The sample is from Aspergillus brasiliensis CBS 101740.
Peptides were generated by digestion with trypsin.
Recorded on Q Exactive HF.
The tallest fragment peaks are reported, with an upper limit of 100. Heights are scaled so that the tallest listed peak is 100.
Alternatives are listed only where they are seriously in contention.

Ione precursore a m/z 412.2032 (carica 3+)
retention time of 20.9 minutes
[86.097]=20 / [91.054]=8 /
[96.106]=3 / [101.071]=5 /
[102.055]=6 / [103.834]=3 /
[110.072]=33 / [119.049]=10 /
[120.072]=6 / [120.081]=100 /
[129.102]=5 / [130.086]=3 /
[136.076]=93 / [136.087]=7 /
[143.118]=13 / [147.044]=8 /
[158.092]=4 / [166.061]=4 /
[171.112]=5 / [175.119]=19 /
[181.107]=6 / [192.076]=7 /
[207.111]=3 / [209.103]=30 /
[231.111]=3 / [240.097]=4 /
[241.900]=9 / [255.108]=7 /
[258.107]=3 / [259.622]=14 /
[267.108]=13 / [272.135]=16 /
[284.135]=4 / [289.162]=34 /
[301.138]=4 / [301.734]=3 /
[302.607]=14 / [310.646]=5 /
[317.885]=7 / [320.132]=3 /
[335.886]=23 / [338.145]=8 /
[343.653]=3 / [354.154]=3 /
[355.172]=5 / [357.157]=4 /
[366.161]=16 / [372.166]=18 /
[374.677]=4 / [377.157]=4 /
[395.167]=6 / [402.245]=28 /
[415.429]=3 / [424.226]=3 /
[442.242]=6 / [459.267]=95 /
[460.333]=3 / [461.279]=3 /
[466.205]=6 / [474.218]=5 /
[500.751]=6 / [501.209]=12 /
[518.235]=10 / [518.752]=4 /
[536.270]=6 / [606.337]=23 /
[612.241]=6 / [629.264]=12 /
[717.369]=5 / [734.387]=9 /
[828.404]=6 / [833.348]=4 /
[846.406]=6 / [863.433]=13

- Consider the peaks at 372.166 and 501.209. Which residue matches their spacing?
  The gap amounts to 129.043; the matching residue is glutamate (E) at residue mass 129.043.

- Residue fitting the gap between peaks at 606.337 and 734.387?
  They sit 128.050 apart, and that matches glutamine (Q) (residue mass 128.059).

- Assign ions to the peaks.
    86.10 imm. L/I
  101.07 imm. Q
  102.06 imm. E
  110.07 imm. H
  120.08 imm. F
  136.08 imm. Y
  143.12 internal-GL-CO
  158.09 y1-NH3
  171.11 internal-GL
  175.12 y1
  181.11 internal-AH-CO
  207.11 a2
  209.10 internal-AH
  240.10 internal-EQ-H2O
  258.11 internal-EQ
  267.11 internal-HE
  272.14 y2-NH3
  289.16 y2
  320.13 internal-AHE-H2O
  338.15 internal-AHE
  354.15 b3-H2O
  372.17 b3
  377.16 internal-HEQ-H2O
  395.17 internal-HEQ
  402.25 y3
  442.24 y4-NH3
  459.27 y4
  466.21 internal-AHEQ
  500.75 y8++
  501.21 b4
  536.27 y9++
  606.34 y5
  612.24 b5-NH3
  629.26 b5
  717.37 y6-NH3
  734.39 y6
  846.41 y7-NH3
  863.43 y7

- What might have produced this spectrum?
  YAHEQFGLNR (99%)

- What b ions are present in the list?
  b3, b4 and b5.

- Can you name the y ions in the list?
  y1, y2, y3, y4, y5, y6, y7, y8 and y9.

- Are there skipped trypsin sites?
  Missed cleavages: none.